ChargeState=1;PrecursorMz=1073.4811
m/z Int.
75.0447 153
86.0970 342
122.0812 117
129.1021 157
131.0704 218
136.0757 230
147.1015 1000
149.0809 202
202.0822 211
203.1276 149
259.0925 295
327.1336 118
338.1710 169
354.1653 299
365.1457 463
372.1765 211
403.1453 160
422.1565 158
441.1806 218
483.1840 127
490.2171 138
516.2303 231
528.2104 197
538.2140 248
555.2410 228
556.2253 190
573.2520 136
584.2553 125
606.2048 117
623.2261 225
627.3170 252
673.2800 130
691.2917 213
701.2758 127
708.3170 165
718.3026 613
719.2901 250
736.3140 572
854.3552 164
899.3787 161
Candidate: EEISNYYGV (confident)
Molecular formula: C48H68N10O18
Error: +2.3 ppm
Share of listed intensity explained: 45%
Cleavages seen: 5 of 8
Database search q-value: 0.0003
Measured neutral mass: 1072.474 Da
Order taken from the database: S4-N5, G8-V9
Peak annotations:
ion	m/z
y3	338.1710
b2	259.0925
b3	372.1765
b5	573.2520
b6	736.3140
b7	899.3787
b5-H2O	555.2410
b5-NH3	556.2253
b6-H2O	718.3026
b6-NH3	719.2901
a6	708.3170
int. SNY	365.1457
int. SNYY	528.2104
immonium L/I	86.0970
immonium Y	136.0757

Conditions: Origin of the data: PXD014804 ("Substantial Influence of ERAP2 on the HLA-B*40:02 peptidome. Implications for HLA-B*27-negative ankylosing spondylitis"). Organism(s): Homo sapiens. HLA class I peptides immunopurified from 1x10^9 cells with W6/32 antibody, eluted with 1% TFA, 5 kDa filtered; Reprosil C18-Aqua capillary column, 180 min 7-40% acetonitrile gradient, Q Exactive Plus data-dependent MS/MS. The sample: strain: HMy2.C1R transfected with HLA-B*40:02; material: B lymphoblastoid cells; extract: HLA class I-bound peptides (W6/32 immunoaffinity, acid elution). Proteolytic digestion was not part of the sample preparation. Frag. method: HCD.